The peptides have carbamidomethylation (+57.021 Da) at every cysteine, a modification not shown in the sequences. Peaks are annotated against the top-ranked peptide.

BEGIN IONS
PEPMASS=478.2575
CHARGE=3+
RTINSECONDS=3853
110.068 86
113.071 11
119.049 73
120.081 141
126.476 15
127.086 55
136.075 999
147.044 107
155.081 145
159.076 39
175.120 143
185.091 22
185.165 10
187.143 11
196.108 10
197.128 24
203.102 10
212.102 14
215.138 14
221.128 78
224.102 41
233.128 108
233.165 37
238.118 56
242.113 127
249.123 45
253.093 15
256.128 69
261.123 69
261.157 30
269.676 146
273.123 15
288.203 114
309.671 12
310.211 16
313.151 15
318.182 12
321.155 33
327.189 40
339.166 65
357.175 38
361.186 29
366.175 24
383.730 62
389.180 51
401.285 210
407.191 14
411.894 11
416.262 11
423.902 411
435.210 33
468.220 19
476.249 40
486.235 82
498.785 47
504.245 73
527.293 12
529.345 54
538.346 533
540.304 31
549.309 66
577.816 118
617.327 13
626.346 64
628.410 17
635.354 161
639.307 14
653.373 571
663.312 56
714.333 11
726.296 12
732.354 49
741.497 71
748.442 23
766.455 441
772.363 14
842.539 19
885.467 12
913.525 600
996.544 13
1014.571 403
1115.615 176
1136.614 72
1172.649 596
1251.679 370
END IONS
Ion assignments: 175.120 [y1] | 288.203 [y2] | 401.285 [y3] | 538.346 [y4] | 269.676 [y4^2] | 653.373 [y5] | 327.189 [y5^2] | 766.455 [y6] | 383.730 [y6^2] | 913.525 [y7] | 1014.571 [y8] | 1115.615 [y9] | 1172.649 [y10] | 635.354 [y11^2] | 423.902 [y11^3] | 261.123 [b2] | 318.182 [y5-18^2] | 748.442 [y6-18] | 498.785 [y8-18^2] | 549.309 [y9-18^2] | 577.816 [y10-18^2] | 1251.679 [y11-18] | 626.346 [y11-18^2] | 233.128 [a2] | 127.086 [internal PG-28] | 155.081 [internal PG] | 159.076 [internal GT] | 185.091 [internal TT-18] | 203.102 [internal TT] | 221.128 [internal TF-28] | 233.165 [internal FI-28] | 238.118 [internal PGT-18] | 249.123 [internal TF] | 253.093 [internal DH] | 256.128 [internal PGT] | 261.157 [internal FI] | 357.175 [internal PGTT] | 366.175 [internal IDH] | 407.191 [internal GTTF] | 504.245 [internal PGTTF] | 617.327 [internal PGTTFI] | 120.081 [immonium F] | 136.075 [immonium Y]
Suggested sequence: YPGTTFIDHLLR, very high, 99%
Mods: none
Error: -0.3 ppm
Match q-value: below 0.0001
Measured neutral mass: 1431.751 Da

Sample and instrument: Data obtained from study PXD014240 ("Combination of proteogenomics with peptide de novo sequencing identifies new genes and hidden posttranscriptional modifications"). Organism: Sordaria macrospora. Sample conditions: strain: R19027 (wild type); genotype: wild type; genome: PRJNA391581; material: mycelium; time: 7 days; medium: BMM liquid medium; method: trypsin digestion, pH 8. Protease used: trypsin.